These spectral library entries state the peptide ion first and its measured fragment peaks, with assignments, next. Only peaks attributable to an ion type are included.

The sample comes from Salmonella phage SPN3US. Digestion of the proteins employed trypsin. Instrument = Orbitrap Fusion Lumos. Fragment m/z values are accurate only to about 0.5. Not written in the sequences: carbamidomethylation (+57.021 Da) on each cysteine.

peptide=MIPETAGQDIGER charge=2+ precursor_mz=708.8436
175.0 18 y1
217.1 74 a2
227.1 56 b2-18
245.2 11 b2
361.2 21 y3
456.2 5 y4-18
474.3 36 y4
475.3 5 y4 13C
571.2 3 y5-18
586.8 57 y11(2+)
589.3 12 y5
590.4 3 y5 13C
717.4 6 y6
757.3 3 y7-17
774.3 49 y7
845.4 37 y8
846.4 4 y8 13C
928.4 4 y9-18
946.3 100 y9
947.2 12 y9 13C
1057.5 4 y10-18
1075.3 29 y10
1076.4 6 y10 13C
1172.4 40 y11
1173.4 5 y11 13C
Match confidence: very strong, 99%